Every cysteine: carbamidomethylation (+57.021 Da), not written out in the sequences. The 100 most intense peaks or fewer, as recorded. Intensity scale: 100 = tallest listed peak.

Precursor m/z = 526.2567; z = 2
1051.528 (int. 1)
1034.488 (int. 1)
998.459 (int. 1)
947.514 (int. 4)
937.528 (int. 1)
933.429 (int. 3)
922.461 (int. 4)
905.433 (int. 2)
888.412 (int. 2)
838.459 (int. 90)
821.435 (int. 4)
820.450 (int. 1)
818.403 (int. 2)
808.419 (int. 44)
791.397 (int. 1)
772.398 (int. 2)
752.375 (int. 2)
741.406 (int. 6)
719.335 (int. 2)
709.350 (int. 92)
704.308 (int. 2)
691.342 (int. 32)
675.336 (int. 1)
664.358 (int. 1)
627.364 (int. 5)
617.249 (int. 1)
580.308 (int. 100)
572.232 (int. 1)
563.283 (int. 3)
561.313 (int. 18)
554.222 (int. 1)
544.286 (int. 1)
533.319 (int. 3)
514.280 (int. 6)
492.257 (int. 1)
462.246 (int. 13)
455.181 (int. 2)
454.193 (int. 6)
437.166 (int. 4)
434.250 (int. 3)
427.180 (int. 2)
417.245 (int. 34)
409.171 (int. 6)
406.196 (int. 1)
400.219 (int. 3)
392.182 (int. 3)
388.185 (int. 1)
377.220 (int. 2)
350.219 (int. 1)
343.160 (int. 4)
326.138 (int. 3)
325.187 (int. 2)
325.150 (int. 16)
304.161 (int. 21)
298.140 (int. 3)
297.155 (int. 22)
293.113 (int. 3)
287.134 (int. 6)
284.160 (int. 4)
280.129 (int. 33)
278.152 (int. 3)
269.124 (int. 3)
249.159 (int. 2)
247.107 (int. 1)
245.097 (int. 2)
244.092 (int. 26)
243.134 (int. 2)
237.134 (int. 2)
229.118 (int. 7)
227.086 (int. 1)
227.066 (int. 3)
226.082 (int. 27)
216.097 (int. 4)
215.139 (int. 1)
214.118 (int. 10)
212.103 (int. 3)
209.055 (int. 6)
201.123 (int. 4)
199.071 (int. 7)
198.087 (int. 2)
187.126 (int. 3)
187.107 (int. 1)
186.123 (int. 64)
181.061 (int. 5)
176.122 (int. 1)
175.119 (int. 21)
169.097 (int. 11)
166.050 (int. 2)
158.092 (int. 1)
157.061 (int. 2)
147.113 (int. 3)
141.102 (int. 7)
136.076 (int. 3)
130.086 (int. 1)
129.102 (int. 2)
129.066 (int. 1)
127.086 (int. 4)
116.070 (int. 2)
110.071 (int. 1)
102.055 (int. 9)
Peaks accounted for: 580.308 -> y4, 709.350 -> y5, 186.123 -> internal-NV-CO, 808.419 -> y6, 417.245 -> y3, 691.342 -> y5-H2O, 226.082 -> b2-H2O, 244.092 -> b2, 175.119 -> y1, 304.161 -> y2, 325.150 -> b3-H2O, 214.118 -> internal-NV, 102.055 -> a1, 229.118 -> internal-VE, 454.193 -> b4-H2O, 287.134 -> y2-NH3, 343.160 -> b3, 922.461 -> y7, 216.097 -> a2, 201.123 -> internal-VE-CO, 392.182 -> internal-VEY, 187.126 -> internal-NV-CO 13C, 227.066 -> b2-NH3, 400.219 -> y3-NH3, 563.283 -> y4-NH3, 326.138 -> b3-NH3, 136.076 -> immonium Y, 293.113 -> internal-EY, 243.134 -> internal-IE, 455.181 -> b4-NH3, 905.433 -> y7-NH3, 245.097 -> b2 13C, 227.086 -> b2-H2O 13C, 388.185 -> internal-EYI-H2O, 406.196 -> internal-EYI, 158.092 -> y1-NH3, 215.139 -> internal-IE-CO, 176.122 -> y1 13C, 791.397 -> y6-NH3
Likeliest peptide: ENVEYIER [99%]
Elemental formula: C45H70N12O17
Calculated mass: 1050.4982 Da
Mass error: +0.6 ppm
Backbone bonds with an ion: 7 of 7
Neutral mass: 1050.499 Da

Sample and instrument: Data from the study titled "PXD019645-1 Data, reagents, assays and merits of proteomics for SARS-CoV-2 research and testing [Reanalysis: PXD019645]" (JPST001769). Proteins were proteolysed with trypsin. Measurements were performed with Orbitrap Fusion Lumos as the instrument.